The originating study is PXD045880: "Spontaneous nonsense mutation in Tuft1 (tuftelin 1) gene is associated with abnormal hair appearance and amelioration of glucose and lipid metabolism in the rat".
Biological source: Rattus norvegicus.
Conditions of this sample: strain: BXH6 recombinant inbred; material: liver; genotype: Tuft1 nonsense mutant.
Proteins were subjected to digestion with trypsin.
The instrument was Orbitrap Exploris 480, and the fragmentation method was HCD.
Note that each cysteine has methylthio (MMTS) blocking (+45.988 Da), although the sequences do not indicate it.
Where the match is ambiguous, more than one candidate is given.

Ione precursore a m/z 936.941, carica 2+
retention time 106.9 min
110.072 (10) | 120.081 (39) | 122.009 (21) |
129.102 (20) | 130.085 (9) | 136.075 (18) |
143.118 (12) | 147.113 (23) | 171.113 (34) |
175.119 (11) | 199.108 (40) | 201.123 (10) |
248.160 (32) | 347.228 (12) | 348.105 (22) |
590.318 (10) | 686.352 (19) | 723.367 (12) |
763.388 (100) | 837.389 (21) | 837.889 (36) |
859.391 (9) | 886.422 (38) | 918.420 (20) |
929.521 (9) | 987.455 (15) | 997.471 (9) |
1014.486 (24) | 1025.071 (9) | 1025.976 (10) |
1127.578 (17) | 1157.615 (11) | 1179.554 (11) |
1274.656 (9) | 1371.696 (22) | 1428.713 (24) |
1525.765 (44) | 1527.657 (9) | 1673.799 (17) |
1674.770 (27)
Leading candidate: TPCPGPFLQYNFDVTK
Reliability: confident, 99%
Modified residues: only the fixed ones; Formula: C86H125N19O24S2; Calculated monoisotopic mass: 1871.8586 Da; Bonds covered: 12 of 15; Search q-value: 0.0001; Source protein: Propionate--CoA ligase (Acss2, A0A8I6GJ11); Protein positions: 87-102; Organism: Rattus norvegicus
Ion assignments: y1 at 147.113; y2 at 248.160; y3 at 347.228; y6 at 723.367; y7 at 886.422; y8 at 1014.486; y9 at 1127.578; y10 at 1274.656; y11 at 1371.696; y11^2+ at 686.352; y12 at 1428.713; y13 at 1525.765; y13^2+ at 763.388; y14 at 1674.770; y14^2+ at 837.889; b2 at 199.108; b3 at 348.105; b8 at 859.391; b9 at 987.455; y1-H2O at 129.102; y1-NH3 at 130.085; y8-NH3 at 997.471; a2 at 171.113; internal VT at 201.123; imm F at 120.081; imm Y at 136.075